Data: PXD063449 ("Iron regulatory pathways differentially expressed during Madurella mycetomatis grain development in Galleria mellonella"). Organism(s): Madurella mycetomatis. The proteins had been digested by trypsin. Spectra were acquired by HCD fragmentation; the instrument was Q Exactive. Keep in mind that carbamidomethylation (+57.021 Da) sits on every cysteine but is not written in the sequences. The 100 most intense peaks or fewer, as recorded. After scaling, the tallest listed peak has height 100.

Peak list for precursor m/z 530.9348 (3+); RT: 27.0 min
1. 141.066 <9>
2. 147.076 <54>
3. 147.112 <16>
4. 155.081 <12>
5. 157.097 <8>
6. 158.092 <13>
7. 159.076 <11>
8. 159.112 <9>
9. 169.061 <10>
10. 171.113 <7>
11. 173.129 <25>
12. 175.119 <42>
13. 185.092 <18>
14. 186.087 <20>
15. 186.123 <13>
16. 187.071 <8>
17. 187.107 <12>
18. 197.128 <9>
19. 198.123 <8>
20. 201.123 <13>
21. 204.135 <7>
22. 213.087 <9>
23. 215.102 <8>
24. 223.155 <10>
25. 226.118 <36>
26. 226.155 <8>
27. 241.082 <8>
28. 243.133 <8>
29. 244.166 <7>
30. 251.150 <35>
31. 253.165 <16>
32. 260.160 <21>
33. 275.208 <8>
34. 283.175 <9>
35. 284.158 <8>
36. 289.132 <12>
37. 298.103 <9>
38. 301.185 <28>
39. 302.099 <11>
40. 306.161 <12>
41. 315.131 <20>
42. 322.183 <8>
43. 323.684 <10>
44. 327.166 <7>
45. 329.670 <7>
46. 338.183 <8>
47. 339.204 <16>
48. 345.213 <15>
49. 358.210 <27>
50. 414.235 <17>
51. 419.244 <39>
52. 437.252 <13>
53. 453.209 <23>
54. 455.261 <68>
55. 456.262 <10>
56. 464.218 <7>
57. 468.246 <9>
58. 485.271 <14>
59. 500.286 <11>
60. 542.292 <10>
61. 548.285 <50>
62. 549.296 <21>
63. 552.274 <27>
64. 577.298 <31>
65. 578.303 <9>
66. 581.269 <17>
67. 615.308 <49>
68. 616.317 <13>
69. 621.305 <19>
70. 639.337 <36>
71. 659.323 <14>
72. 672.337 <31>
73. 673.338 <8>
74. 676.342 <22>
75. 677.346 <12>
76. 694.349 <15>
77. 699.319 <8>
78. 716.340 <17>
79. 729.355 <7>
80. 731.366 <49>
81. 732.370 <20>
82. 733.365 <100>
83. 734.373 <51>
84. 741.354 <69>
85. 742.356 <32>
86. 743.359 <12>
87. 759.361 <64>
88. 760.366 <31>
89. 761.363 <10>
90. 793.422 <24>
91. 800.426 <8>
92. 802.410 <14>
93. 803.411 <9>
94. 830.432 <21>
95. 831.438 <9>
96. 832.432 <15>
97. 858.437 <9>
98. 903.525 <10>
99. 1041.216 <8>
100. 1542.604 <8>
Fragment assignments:
- 175.12: y1 +R
- 306.16: y2 +M
- 419.24: y3 +L
- 548.29: y4 +E
- 676.34: y5 +Q
- 733.37: y6 +G
- 832.43: y7 +V
- 186.12: b3(2+) +LRT
- 500.29: b4 +E
- 615.31: b5 +D
- 672.34: b6 +G
- 759.36: b7 +S
- 858.44: b8 +V
- 158.09: y1-NH3
- 289.13: y2-NH3
- 659.32: y5-NH3
- 329.67: y5-H2O(2+)
- 716.34: y6-NH3
- 253.17: b2-NH3
- 741.35: b7-H2O
- 731.37: a7
- 830.43: a8
- 302.10: int EDG
- 315.13: int GQE
- 616.32: b5 iso1
- 673.34: b6 iso1
- 677.35: y5 iso1
- 732.37: a7 iso1
- 734.37: y6 iso1
- 742.36: b7-H2O iso1
- 743.36: b7-H2O iso2
- 760.37: b7 iso1
- 761.36: b7 iso2
- 831.44: a8 iso1
Peptide candidates: {"LRTEDGSVGQELMR": 0.99}
PTMs: none
Calculated mass: 1589.7832 Da
Mass error: -0.4 ppm
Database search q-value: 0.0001
Stretches of unproven order: L1-T3